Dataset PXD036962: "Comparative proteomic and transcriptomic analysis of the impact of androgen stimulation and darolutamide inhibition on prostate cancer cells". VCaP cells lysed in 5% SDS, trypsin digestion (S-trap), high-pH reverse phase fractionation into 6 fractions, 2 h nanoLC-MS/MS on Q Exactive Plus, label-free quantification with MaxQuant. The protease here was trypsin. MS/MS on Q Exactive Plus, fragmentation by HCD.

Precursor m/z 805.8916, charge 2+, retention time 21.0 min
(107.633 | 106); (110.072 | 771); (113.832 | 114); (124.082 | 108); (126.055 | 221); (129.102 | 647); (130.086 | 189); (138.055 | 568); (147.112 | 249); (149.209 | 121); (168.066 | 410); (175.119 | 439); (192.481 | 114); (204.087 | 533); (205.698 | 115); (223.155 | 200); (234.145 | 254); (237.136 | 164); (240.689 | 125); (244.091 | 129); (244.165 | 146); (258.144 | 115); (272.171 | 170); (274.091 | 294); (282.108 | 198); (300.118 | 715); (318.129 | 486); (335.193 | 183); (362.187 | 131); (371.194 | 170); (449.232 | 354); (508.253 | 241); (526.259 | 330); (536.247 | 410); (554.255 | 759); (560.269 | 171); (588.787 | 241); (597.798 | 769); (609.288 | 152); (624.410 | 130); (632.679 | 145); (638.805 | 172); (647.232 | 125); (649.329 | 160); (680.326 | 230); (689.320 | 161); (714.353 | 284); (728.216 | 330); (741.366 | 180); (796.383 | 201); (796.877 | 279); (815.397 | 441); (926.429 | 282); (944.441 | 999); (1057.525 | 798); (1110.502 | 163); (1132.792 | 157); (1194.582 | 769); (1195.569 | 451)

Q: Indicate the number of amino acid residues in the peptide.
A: 14 residues.

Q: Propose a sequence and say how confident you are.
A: ESTVHIETHQNTSK
Reliability: near certain

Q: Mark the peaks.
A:
m/z 110.072: immonium H
m/z 129.102: y1-H2O
m/z 130.086: y1-NH3
m/z 147.112: y1
m/z 234.145: y2
m/z 237.136: int. VH
m/z 300.118: b3-H2O
m/z 318.129: b3
m/z 335.193: y3
m/z 449.232: y4
m/z 526.259: a5
m/z 536.247: b5-H2O
m/z 554.255: b5
m/z 560.269: y5-NH3
m/z 588.787: y10-H2O++
m/z 597.798: y10++
m/z 638.805: b11++
m/z 649.329: b6-H2O
m/z 689.320: b12++
m/z 714.353: y6
m/z 741.366: y13++
m/z 796.383: b7
m/z 796.877: p-H2O++
m/z 815.397: y7
m/z 926.429: y8-H2O
m/z 944.441: y8
m/z 1057.525: y9
m/z 1194.582: y10